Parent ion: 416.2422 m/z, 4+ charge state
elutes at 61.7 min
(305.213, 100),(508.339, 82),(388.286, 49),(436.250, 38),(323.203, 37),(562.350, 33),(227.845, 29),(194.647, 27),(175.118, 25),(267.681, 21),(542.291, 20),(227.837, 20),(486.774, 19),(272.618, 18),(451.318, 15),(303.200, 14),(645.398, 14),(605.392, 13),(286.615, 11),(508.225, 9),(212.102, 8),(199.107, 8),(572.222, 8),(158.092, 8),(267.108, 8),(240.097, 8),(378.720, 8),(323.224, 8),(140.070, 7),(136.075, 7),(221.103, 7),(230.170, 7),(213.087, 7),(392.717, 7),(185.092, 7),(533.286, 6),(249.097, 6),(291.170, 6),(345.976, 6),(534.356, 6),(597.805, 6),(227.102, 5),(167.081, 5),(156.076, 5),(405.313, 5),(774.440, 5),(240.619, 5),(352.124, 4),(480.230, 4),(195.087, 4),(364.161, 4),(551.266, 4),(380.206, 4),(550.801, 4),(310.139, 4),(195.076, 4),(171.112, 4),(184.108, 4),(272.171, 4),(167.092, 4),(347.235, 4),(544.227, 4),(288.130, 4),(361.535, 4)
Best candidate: K[TMTpro]EQTPEHGK[TMTpro]
Assignment confidence: 0.98
Not ruled out: n/a
Modified residues: a TMTpro tag on K1 and a TMTpro tag on K9
Precursor mass error: +0.2 ppm
Cleavages seen: 7 of 8
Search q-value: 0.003
Protein match: Ribosomal L1 domain-containing protein 1 (RSL1D1, O76021)
Position in protein: 337-345
Species: Homo sapiens
Residues the ladder does not order: K1-E2
Fragment annotation: y5+++ (291.17) | whole tag (305.21) | y3++ (323.20) | int. PEH (364.16) | y4-H2O++ (378.72) | a1+ (405.31) | y5++ (436.25) | y1+ (451.32) | y6++ (486.77) | y2+ (508.34) | a2+ (534.36) | y7-NH3++ (542.29) | y7++ (550.80) | b2+ (562.35) | b8-NH3++ (597.81) | y3+ (645.40) | y4+ (774.44)

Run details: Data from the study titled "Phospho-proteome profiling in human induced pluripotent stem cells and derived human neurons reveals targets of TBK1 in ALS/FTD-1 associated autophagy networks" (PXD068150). Sample from Homo sapiens. Digest: trypsin. The data were collected using HCD fragmentation.